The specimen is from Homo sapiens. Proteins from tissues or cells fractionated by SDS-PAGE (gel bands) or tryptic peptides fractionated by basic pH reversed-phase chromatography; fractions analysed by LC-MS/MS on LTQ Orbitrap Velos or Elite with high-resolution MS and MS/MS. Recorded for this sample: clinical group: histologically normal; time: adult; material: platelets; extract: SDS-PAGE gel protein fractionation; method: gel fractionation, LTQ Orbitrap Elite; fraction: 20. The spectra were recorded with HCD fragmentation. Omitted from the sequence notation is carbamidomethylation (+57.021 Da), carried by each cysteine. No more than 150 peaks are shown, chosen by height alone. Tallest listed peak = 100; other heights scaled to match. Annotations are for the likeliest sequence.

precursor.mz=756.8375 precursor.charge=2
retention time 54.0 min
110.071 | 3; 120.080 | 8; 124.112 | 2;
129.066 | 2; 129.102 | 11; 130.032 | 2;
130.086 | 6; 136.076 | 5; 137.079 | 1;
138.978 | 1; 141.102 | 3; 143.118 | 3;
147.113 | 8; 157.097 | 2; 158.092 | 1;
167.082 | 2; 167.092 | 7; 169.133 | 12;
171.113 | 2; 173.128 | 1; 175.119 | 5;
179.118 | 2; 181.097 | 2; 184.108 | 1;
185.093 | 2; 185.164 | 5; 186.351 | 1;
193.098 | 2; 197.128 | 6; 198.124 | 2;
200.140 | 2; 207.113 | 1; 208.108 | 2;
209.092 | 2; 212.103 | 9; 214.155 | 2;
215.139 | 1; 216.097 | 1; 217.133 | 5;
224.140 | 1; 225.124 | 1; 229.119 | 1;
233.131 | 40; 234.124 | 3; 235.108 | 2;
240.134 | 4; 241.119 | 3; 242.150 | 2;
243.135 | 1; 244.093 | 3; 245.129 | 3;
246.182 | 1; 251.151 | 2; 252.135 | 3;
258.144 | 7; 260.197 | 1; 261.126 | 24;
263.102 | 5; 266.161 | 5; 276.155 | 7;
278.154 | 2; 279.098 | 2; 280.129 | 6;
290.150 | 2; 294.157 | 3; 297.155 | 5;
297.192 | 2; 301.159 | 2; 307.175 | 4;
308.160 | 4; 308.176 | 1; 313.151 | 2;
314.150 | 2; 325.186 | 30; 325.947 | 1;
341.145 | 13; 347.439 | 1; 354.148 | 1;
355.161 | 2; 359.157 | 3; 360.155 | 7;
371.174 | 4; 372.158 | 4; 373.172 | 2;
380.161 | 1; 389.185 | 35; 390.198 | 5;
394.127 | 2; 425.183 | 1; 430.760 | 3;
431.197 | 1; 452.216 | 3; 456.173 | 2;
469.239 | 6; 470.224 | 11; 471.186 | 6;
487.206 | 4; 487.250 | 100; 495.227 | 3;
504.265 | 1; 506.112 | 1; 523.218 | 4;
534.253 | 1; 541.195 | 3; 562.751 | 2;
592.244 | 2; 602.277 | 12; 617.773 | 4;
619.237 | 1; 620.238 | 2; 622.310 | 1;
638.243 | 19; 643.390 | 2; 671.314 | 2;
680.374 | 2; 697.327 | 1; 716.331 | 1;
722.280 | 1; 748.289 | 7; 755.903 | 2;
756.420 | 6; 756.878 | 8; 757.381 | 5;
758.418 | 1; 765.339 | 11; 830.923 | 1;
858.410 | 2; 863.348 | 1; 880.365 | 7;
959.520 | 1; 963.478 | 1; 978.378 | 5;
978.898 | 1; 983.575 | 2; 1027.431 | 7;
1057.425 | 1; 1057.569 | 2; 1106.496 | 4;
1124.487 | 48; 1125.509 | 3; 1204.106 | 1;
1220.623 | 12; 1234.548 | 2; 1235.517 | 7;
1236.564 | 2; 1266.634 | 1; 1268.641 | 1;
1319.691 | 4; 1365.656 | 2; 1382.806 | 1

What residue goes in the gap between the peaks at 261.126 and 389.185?
With a residue mass of 128.059, glutamine (Q) matches the gap of 128.059.

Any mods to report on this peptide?
Yes. The peptide carries the following: oxidation on M1.

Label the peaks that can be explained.
Imm-F (120.080), y1-H2O (129.102), y1-NH3 (130.086), Imm-Y (136.076), Imm-Y M+1 (137.079), y1 (147.113), int(PN-CO) (184.108), b2-CH4SO (197.128), int(PN) (212.103), int(LQ-CO) (214.155), int(NE-CO) (216.097), int(PF-CO) (217.133), a2 (233.131), int(FD-CO) (235.108), int(LQ) (242.150), int(NE) (244.093), int(PF) (245.129), y2-H2O (258.144), b2 (261.126), int(FD) (263.102), y2 (276.155), int(DY) (279.098), b3-CH4SO (325.186), int(PNE) (341.145), int(PFD) (360.155), b3-H2O (371.174), b3-NH3 (372.158), y3-NH3 (373.172), b3 (389.185), y3 (390.198), int(DYD) (394.127), int(DPNE) (456.173), y4-H2O (469.239), y4-NH3 (470.224), y4 (487.250), int(PFDY) (523.218), int(FDYD) (541.195), y9++ (562.751), y5 (602.277), y10-H2O++ (617.773), int(PFDYD) (638.243), y6 (765.339), y7-NH3 (863.348), y7 (880.365), y8 (1027.431), y9 (1124.487), y10-NH3 (1235.517)

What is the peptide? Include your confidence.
{"M[Oxidation]LQPFDYDPNEK": "confident, 99%"}

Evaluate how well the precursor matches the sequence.
Error in ppm: +0.1 (calculated m/z 756.8374).

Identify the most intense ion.
The peak at m/z 487.250 is assigned to y4, which represents the last 4 residues (PNEK), charge 1+.

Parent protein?
Vesicle-associated membrane protein-associated protein A (VAPA, Q9P0L0), residues 79 to 90 (other genes whose proteins hold it: 1).